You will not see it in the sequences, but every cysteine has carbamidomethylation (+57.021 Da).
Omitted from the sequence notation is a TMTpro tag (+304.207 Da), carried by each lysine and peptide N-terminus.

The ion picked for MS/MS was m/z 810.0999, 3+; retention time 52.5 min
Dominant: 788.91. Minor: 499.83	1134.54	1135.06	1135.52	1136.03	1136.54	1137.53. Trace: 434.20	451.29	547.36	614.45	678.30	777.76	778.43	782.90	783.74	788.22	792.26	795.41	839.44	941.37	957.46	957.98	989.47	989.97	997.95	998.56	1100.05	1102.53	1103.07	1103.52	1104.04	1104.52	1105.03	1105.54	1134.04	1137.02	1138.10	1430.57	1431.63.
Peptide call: EIYESM[Oxidation]GAGGDKDK
Confidence: very likely
Formula: C86[13C]21H173N19[15N]6O35S
Theoretical neutral mass: 2427.2773 Da
Precursor mass error: +0.2 ppm
Backbone bonds with an ion: 2 of 13
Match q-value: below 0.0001
Protein match: DUF3039 domain-containing protein (KY5_3102c, A0A291Q8J4)
Location: 55-68
Observed mass: 2427.278 Da
Peak assignments: 499.83 = y3++, 451.29 = y1, 998.56 = y3, 1430.57 = b11, 1431.63 = b11 M+1

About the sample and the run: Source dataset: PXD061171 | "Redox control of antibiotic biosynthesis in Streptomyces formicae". Organism of origin: Streptomyces formicae. Experimental condition: material: whole-cell biomass; medium: SFM agar; time: 5 days growth. The enzyme used for digestion was trypsin. Acquisition details: instrument Orbitrap Eclipse, fragmentation CID. Expect fragment mass errors of up to 0.5 m/z.